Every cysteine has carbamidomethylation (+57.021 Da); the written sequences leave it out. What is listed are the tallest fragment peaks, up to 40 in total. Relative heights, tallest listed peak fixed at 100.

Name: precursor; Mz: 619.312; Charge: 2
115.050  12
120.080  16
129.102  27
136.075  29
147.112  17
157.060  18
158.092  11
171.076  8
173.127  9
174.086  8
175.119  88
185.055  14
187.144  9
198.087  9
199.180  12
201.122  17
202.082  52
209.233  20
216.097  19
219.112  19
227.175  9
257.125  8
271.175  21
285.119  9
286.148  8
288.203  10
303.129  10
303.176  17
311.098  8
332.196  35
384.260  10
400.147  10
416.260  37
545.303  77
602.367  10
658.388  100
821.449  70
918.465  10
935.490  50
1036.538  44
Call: SNTNYLELQR
Posterior probability: 0.99
Chemical formula: C52H84N16O19
Matched intensity: 70%
Peak labels: 136.075 = Y immonium, 158.092 = y1-NH3, 174.086 = a2, 175.119 = y1, 185.055 = b2-NH3, 198.087 = int. NT-H2O, 202.082 = b2, 216.097 = int. NT, 285.119 = b3-H2O, 286.148 = y2-NH3, 303.129 = b3, 303.176 = y2, 400.147 = b4-NH3, 416.260 = y3, 545.303 = y4, 658.388 = y5, 821.449 = y6, 918.465 = y7-NH3, 935.490 = y7, 1036.538 = y8

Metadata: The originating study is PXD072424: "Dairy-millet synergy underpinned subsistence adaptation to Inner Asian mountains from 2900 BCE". The protease used was trypsin. MS used: Q Exactive HF.